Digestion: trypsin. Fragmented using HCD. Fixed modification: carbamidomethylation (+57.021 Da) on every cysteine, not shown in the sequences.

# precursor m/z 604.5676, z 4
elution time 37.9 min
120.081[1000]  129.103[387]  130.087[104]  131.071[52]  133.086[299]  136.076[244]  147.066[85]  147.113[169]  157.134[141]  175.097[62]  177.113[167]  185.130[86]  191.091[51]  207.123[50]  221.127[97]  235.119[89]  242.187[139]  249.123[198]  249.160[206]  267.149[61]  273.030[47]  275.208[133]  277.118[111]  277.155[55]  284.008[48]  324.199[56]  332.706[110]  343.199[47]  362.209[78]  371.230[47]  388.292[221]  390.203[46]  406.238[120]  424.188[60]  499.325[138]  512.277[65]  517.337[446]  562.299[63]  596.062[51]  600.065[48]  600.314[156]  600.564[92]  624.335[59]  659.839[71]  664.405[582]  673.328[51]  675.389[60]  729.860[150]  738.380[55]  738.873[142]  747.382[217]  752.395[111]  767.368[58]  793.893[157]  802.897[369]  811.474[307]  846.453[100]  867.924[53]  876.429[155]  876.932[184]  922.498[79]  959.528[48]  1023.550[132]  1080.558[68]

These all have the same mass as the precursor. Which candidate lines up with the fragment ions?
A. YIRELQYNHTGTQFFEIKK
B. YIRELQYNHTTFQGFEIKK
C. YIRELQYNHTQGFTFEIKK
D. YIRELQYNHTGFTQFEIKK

Candidate A. Totals of matched b and y ions: 16 for A, 12 for B, 12 for C and 12 for D.

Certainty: secure
Fragment ions: {"F immonium": 120.081, "y1-H2O": 129.103, "y1-NH3": 130.087, "Y immonium": 136.076, "y1": 147.113, "int IK": 242.187, "int FE-CO": 249.123, "a2": 249.160, "y2": 275.208, "int FE": 277.118, "b2": 277.155, "y5++": 332.706, "int EIK": 371.230, "y3": 388.292, "int FEI": 390.203, "y6++": 406.238, "int FFE": 424.188, "y4-H2O": 499.325, "y8-NH3++": 512.277, "y4": 517.337, "b4": 562.299, "p-H2O++++": 600.065, "p-NH3++++": 600.314, "p-NH3++++ isotope": 600.564, "b10++": 659.839, "y5": 664.405, "b5": 675.389, "b12-H2O++": 729.860, "b12++": 738.873, "b13-H2O++": 793.893, "b13++": 802.897, "y6": 811.474, "b14-NH3++": 867.924, "b14++": 876.429, "b14++ isotope": 876.932, "y7-NH3": 922.498, "y8-NH3": 1023.550, "b8": 1080.558}